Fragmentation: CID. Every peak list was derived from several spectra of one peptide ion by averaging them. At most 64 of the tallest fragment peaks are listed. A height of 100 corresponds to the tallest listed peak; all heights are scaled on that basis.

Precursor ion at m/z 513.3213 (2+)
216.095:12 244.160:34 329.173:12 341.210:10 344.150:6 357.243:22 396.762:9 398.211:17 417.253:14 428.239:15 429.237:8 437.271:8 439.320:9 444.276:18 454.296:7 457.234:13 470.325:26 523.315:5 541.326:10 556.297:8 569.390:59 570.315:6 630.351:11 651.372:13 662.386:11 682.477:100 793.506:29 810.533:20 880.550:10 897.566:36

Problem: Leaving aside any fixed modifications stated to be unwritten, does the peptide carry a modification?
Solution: No, none to report.

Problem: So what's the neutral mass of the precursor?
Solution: Neutral mass = 2 × (m/z − 1.00728) = 1024.628 Da.

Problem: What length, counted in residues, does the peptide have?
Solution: A total of 10 residues.

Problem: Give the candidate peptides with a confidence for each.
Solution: GASQLVLLPK
ID confidence: 99%

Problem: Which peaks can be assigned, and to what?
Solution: b3+ = 216.095, y2+ = 244.160, int(SQL) = 329.173, int(QLV) = 341.210, b4+ = 344.150, y3+ = 357.243, int(SQLV) = 428.239, a5+ = 429.237, int(LVLL) = 439.320, int(QLVL) = 454.296, b5+ = 457.234, y4+ = 470.325, b6+ = 556.297, y5+ = 569.390, b7-H2O+ = 651.372, y6+ = 682.477, y7-NH3+ = 793.506, y7+ = 810.533, y8-NH3+ = 880.550, y8+ = 897.566

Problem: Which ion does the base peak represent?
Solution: The peak at m/z 682.477 belongs to y6+, i.e. the last 6 residues (LVLLPK), charge 1+.

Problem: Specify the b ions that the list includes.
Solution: b3, b4, b5 and b6.

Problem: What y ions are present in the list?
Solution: y2, y3, y4, y5, y6, y7 and y8.